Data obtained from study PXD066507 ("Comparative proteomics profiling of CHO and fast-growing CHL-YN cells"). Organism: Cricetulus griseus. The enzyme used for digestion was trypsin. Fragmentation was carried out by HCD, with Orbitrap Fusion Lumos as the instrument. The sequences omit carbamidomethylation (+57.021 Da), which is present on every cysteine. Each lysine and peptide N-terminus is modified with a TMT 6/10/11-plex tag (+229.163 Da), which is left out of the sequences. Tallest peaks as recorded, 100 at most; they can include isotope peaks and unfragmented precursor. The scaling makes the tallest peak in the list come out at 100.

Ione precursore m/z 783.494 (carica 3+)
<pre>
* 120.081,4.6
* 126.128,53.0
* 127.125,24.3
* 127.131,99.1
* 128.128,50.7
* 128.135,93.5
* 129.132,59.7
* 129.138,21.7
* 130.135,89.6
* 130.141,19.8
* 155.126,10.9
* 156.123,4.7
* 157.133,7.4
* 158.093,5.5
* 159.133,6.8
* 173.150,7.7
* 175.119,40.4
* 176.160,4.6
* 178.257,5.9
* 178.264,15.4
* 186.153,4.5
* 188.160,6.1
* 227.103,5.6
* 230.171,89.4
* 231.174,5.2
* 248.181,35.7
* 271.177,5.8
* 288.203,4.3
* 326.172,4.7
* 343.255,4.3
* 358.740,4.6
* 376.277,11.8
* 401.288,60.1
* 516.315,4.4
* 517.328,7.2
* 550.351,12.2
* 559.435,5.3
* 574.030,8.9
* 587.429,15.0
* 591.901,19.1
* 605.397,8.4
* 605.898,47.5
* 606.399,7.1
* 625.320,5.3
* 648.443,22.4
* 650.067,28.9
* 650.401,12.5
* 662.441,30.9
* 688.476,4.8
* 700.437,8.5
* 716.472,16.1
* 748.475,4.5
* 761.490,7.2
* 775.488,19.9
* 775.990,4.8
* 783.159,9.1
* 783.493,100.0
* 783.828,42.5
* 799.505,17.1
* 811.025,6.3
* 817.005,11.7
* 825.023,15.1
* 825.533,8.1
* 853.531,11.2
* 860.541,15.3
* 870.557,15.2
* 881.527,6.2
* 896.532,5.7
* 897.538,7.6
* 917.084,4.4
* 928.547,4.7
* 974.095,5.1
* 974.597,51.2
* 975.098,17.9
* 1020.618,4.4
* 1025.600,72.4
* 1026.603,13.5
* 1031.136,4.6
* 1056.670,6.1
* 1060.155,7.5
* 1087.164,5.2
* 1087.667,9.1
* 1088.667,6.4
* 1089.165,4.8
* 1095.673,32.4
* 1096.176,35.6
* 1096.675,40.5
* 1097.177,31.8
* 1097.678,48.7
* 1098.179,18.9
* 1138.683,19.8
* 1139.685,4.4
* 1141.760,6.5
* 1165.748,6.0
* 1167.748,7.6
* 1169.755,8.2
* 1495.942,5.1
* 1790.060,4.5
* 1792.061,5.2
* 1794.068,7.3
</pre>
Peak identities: y1 = 175.119, y2 = 288.203, y3 = 401.288, y4 = 516.315, y6 = 700.437, y7 = 799.505, y8 = 928.547, y9 = 1025.600, y10 = 1138.683, y11 = 1495.942, y11^2+ = 748.475, y12^2+ = 817.005, y13^2+ = 881.527, b1 = 587.429, b2 = 716.472, b2^2+ = 358.740, b3 = 853.531, b4^2+ = 605.898, b5^2+ = 662.441, b7^2+ = 775.488, b8^2+ = 825.023, b9^2+ = 860.541, b10^2+ = 917.084, b11^2+ = 974.597, b12^2+ = 1031.136, y1-17 = 158.093, y2-17 = 271.177, a1 = 559.435, a2 = 688.476, prec^3+ = 783.493, int. PE = 227.103, int. PEV = 326.172, int. PEVALD = 625.320, cleaved tag = 230.171, tag reporter = 126.128, tag reporter = 127.125, tag reporter = 127.131, tag reporter = 128.128, tag reporter = 128.135, tag reporter = 129.132, tag reporter = 129.138, tag reporter = 130.135, tag reporter = 130.141, cleaved tag iso1 = 231.174, b4^2+ iso1 = 606.399, b7^2+ iso1 = 775.990, prec^3+ iso1 = 783.828, b11^2+ iso1 = 975.098, y9 iso1 = 1026.603, y10 iso1 = 1139.685
First choice: KEHKLPEVALDLLR
Confidence: firm, 99%
Molecular formula: C99[13C]12H189N24[15N]3O27; Share of listed intensity explained: 68%; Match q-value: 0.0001; Protein: Myb-binding protein 1A isoform X3 (Mybbp1a, A0A9J7GDD4); Residues the ladder does not order: none